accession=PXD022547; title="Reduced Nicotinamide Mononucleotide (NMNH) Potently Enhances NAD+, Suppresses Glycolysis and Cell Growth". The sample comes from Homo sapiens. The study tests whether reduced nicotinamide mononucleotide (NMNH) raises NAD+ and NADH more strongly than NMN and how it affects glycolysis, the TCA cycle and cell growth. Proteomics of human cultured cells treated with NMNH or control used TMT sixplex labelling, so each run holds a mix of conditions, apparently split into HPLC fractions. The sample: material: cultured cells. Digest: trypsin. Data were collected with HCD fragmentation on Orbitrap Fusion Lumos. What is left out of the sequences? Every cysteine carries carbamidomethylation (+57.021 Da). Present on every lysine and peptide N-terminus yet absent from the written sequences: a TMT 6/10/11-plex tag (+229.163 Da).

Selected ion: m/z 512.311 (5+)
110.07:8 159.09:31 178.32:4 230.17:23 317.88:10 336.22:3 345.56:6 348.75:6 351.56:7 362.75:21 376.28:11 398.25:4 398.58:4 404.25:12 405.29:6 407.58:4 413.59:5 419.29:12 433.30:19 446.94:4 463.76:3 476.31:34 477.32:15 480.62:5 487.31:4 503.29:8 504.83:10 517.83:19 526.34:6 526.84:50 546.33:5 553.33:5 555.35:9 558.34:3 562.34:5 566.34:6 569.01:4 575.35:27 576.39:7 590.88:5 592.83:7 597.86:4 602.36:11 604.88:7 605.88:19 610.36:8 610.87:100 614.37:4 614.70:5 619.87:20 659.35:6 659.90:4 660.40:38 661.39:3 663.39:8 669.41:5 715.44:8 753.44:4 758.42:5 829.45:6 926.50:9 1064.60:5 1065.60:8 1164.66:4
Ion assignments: 376.28 y1+ +K | 433.30 y2+ +G | 562.34 y3+ +E | 663.39 y4+ +T | 575.35 y6++ +EK | 610.87 y7++ +A | 407.58 y7+++ | 660.40 y8++ +V | 753.44 y9++ +W | 362.75 b2++ +KH | 419.29 b3++ +I | 476.31 b4++ +N | 317.88 b4+++ | 526.84 b5++ +T | 351.56 b5+++ | 619.87 b6++ +W | 413.59 b6+++ | 669.41 b7++ +V | 566.34 y6-H2O++ | 602.36 y7-NH3++ | 517.83 b5-H2O++ | 487.31 internal EK | 558.34 internal AEK | 110.07 immonium H | 159.09 immonium W | 230.17 whole tag
Candidate: KHINTWVAEKTEGK (0.99)
Mods: only the fixed ones
Chemical formula: C105[13C]16H197N25[15N]4O30
Cleavages seen: 11 of 13
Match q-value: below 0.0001
Organism: Homo sapiens
Measured neutral mass: 2556.519 Da
Residues whose order the peaks leave open: K1-H2, E9-K10